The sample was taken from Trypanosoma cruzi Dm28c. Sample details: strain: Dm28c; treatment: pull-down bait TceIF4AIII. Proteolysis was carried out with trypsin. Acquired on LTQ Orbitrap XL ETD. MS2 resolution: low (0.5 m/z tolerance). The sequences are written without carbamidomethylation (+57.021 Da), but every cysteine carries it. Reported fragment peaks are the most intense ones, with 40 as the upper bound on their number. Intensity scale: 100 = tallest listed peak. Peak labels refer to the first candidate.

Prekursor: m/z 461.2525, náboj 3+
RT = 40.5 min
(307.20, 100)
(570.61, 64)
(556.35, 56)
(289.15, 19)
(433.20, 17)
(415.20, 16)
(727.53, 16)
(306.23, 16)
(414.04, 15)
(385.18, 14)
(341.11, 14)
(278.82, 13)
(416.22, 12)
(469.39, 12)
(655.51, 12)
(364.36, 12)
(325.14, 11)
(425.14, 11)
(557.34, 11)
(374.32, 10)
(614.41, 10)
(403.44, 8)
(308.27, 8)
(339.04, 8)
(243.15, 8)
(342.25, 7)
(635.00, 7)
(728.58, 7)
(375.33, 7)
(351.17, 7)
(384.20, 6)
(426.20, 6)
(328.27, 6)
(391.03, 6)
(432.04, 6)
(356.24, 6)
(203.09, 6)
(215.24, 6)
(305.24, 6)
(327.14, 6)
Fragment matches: y7 at 727.53, y7(2+) at 364.36, y8(2+) at 414.04, y11(2+) at 570.61, y12(2+) at 635.00, b2 at 243.15, b5 at 556.35, b6 at 655.51, b6(2+) at 328.27, b5+i at 557.34, y7+i at 728.58
Top hit: IEQQGVEGIPVGR
Confidence: 80%
Other contenders: none of these (confidence 20%)
Measured neutral mass: 1380.736 Da